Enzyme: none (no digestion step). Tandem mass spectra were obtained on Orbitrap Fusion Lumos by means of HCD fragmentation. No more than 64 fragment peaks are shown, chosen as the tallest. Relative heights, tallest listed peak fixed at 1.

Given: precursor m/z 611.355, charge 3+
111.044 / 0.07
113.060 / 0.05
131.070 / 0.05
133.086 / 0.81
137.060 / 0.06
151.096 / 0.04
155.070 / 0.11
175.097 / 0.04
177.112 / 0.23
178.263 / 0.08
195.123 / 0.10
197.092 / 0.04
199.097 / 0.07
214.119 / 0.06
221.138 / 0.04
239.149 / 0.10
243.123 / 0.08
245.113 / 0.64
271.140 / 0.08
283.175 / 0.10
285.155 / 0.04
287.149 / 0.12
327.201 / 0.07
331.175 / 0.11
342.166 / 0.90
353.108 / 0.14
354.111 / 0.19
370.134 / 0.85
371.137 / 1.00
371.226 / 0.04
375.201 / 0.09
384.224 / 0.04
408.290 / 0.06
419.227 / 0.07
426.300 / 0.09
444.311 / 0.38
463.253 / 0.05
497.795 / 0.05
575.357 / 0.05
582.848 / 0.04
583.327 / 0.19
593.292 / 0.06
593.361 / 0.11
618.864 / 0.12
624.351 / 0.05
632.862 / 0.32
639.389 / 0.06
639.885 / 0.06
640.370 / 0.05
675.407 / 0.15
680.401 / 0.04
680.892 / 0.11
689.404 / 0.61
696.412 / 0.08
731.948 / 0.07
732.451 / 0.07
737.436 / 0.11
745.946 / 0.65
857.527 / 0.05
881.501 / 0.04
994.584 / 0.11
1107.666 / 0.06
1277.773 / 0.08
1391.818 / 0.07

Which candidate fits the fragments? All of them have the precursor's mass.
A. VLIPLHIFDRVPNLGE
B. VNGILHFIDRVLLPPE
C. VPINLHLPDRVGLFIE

VNGILHFIDRVLLPPE, option B.

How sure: very high, 99%
Annotation: 342.166 -> y3, 745.946 -> b13 2+, 245.113 -> y2, 689.404 -> b12 2+, 632.862 -> b11 2+, 583.327 -> b10 2+, 680.892 -> b12-NH3 2+, 737.436 -> b13-NH3 2+, 271.140 -> b3, 214.119 -> b2, 624.351 -> b11-NH3 2+, 680.401 -> b12-H2O 2+, 285.155 -> int. NGI, 197.092 -> b2-NH3, 384.224 -> b4